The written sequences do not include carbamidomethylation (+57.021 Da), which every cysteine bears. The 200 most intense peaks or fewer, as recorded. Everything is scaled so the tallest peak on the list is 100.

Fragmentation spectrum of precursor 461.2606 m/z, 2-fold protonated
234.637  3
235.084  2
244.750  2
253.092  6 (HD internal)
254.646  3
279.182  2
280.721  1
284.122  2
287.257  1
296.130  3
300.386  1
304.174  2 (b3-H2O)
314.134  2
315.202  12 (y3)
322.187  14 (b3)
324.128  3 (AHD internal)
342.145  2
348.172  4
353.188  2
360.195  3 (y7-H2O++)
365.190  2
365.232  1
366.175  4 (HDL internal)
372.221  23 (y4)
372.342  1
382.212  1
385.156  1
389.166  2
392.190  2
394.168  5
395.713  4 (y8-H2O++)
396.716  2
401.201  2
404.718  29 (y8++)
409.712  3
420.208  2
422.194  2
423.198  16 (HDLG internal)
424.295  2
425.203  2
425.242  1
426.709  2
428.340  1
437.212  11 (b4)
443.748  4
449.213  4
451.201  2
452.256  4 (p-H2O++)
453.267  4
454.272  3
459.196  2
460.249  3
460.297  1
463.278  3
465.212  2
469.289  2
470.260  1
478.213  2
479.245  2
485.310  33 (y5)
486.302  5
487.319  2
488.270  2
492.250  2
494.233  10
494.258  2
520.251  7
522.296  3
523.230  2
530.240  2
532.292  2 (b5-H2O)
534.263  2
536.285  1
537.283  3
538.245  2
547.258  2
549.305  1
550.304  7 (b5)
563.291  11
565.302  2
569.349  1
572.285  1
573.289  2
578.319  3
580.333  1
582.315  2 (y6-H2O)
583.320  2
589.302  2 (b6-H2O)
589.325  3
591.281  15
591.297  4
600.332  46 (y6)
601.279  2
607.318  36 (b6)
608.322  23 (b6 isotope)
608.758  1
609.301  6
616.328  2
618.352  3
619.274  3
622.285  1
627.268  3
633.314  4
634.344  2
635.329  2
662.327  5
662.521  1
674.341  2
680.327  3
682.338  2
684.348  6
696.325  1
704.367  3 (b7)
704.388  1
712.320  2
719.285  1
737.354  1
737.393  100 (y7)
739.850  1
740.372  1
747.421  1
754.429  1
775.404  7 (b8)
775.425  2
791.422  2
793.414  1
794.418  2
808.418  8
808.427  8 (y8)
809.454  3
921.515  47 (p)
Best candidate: LAHDLGPAK (firm, 99%)
Molecular formula: C41H68N12O12 | Calculated mass: 920.5080 Da | Precursor mass error: -1.4 ppm | Bonds covered: 8 of 8 | Source protein: Multimodular transpeptidase-transglycosylase PBP 1A (pbp1A, A0A0H3C701) | Species: Caulobacter vibrioides | Measured neutral mass: 920.507 Da | Order taken from the database: none

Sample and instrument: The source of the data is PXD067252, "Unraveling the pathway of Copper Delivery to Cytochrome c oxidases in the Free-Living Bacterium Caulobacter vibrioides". The analysed material came from Caulobacter vibrioides NA1000. Recorded for this sample: strain: NA1000; material: whole cells. Digestion was done with trypsin. Tandem mass spectra were obtained on timsTOF Pro.